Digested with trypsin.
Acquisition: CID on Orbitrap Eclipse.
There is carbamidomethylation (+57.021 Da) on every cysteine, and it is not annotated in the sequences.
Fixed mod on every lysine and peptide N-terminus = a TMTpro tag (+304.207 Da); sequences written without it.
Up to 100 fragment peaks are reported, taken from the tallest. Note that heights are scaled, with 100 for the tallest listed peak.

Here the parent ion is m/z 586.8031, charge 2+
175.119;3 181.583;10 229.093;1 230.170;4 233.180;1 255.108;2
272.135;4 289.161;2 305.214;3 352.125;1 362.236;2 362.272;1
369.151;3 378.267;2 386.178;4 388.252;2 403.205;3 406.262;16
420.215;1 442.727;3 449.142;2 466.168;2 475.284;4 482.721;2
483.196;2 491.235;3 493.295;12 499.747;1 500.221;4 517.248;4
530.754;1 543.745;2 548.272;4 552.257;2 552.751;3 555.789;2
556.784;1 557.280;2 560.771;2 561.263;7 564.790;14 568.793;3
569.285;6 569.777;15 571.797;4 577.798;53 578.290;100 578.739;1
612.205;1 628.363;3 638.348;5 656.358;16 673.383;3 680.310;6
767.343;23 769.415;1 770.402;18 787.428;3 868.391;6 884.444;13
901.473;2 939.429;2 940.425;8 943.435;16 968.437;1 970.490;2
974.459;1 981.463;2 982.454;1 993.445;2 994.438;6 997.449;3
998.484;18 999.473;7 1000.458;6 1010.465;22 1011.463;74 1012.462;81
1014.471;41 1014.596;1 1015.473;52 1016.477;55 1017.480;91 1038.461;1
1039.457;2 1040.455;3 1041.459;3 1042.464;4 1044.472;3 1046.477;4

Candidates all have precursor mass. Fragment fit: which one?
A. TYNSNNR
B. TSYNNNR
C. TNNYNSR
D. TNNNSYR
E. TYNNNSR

TSYNNNR (B).

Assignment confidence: near certain
Peak identities: y1 (175.119), y2-NH3 (272.135), y2 (289.161), intact tag (305.214), a1 (378.267), y3-NH3 (386.178), y3 (403.205), b1 (406.262), b2-H2O (475.284), b2 (493.295), y4-NH3 (500.221), y4 (517.248), p-H2O++ (577.798), p-NH3++ (578.290), a3 (628.363), b3-H2O (638.348), b3 (656.358), y5 (680.310), y6 (767.343), b4 (770.402), b5 (884.444), a6 (970.490), b6-NH3 (981.463), b6 (998.484)